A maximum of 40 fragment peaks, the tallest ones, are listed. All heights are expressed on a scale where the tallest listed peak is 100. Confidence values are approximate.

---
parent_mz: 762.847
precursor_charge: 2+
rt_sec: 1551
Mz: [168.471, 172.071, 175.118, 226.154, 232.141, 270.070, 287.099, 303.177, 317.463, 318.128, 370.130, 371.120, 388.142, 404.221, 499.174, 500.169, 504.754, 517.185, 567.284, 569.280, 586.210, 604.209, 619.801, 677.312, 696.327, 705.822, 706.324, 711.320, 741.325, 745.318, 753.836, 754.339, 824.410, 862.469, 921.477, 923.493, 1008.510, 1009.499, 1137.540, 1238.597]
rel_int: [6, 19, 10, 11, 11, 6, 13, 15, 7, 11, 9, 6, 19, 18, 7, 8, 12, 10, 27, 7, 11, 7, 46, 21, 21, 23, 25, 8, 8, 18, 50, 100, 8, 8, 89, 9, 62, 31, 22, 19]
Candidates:
  NGDTESPKEYTAGR (99%)
Modified residues: none; Chemical formula: C62H97N19O26; Theoretical neutral mass: 1523.6852 Da; Intensity explained: 88%; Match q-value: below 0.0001; Observed mass: 1523.679 Da
Peak assignments: y1 175.118 | y2 232.141 | y3 303.177 | y4 404.221 | y5 567.284 | y6 696.327 | y7 824.410 | y8 921.477 | y9 1008.510 | y9 2+ 504.754 | y10 1137.540 | y10 2+ 569.280 | y11 1238.597 | y11 2+ 619.801 | y12 2+ 677.312 | y13 2+ 705.822 | b2 172.071 | b3 287.099 | b4 388.142 | b5 517.185 | b6 604.209 | b3-NH3 270.070 | b4-H2O 370.130 | b4-NH3 371.120 | b5-H2O 499.174 | b5-NH3 500.169 | b6-H2O 586.210 | parent-H2O 2+ 753.836 | parent-NH3 2+ 754.339 | int(PK) 226.154 | int(TES) 318.128 | y13 2+ isotope 706.324

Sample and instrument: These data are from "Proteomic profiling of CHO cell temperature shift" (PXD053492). In terms of species, the sample is from Cricetulus griseus. Sample conditions: strain: CHO-K1 (monoclonal antibody producing); material: cells; medium: SFM-II; treatment: temperature shift to 31 °C. The digest was prepared with trypsin. Acquisition: HCD on Orbitrap Eclipse.